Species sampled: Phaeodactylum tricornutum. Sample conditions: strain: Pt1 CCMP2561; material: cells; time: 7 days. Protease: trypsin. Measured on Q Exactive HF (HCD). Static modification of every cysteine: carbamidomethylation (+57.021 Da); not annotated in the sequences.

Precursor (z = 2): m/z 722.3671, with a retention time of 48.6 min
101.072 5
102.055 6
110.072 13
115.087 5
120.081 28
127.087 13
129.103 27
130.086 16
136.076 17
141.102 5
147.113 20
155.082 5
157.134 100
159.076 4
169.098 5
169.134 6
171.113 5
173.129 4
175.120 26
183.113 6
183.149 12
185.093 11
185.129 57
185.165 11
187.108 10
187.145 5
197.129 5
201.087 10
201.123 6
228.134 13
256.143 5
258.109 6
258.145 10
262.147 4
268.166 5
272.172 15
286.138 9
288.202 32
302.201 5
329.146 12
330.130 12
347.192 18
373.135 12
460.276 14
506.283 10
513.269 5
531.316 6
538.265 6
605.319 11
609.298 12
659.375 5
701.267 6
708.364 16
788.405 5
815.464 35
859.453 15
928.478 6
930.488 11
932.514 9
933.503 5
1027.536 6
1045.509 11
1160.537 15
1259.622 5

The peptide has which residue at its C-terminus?
K (lysine).

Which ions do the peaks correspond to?
imm(Q)	101.072
imm(E)	102.055
y(1)-H2O	129.103
y(1)-NH3	130.086
y(1)	147.113
a(2)	157.134
b(2)	185.129
int. DAA	258.109
y(2)-H2O	258.145
int. AEQ	329.146
int. VDD	330.130
y(3)	347.192
int. DDAA	373.135
y(4)	460.276
y(5)	531.316
y(6)	659.375
y(7)	788.405
y(8)	859.453
y(9)	930.488
y(10)	1045.509
y(11)	1160.537
y(12)	1259.622

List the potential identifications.
AIVDDAAEQALAEK
How sure: 99%
Next best: none

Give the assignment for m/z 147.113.
It is y(1) at m/z 147.113: the last residue (K), charge 1+.

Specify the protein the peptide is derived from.
Uncharacterized protein (PTTT1_LOCUS21314, A0A8J9X270), residues 68 to 81.

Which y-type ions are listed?
y1, y3, y4, y5, y6, y7, y8, y9, y10, y11 and y12.

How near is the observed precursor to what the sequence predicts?
The calculated m/z comes out at 722.3699, for an error of -3.9 ppm.